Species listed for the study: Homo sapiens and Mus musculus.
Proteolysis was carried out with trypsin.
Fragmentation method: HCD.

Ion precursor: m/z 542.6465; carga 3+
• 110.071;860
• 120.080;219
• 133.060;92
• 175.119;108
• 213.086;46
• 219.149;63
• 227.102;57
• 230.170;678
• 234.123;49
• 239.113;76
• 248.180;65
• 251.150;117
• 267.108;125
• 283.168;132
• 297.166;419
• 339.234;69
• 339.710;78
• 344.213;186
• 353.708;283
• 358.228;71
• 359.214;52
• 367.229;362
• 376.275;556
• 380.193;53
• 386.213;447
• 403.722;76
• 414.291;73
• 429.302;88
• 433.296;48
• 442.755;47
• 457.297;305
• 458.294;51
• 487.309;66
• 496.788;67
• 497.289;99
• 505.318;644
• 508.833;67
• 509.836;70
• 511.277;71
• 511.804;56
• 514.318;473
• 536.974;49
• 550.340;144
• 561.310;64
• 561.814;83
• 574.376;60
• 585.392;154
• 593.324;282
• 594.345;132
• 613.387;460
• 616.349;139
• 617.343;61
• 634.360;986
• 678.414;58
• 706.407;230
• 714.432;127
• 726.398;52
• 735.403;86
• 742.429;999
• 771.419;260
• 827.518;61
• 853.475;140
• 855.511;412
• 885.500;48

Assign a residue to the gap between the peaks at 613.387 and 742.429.
Here the gap is 129.042, a match for glutamate (E) with its residue mass of 129.043.

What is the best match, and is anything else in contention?
[+229.1629]-NIGVELHEEK[+229.1629]
Match probability: 99%

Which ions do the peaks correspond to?
immonium H	110.071
cleaved tag	230.170
internal-HE-CO	239.113
internal-LH	251.150
internal-HE	267.108
b1	344.213
y1	376.275
internal-ELH	380.193
y4^2	386.213
a2	429.302
y5^2	442.755
b2	457.297
y2-H2O	487.309
b7^2	496.788
b3-NH3	497.289
y2	505.318
b3	514.318
precursor-NH3^3	536.974
b8^2	561.310
b8^2+i	561.814
a4	585.392
b4	613.387
y3-H2O	616.349
y3	634.360
a5	714.432
b5	742.429
y4	771.419
a6	827.518
b6	855.511

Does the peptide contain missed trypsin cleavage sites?
None.

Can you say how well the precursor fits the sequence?
Error in ppm: -0.8 (calculated m/z 542.6469).

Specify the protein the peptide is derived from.
Protein TASOR 2 (Tasor2, Q5DTT3, Mus musculus), residues 1662 to 1671.

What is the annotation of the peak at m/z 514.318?
At m/z 514.318: b3, corresponding to the first 3 residues (NIG), charge 1+.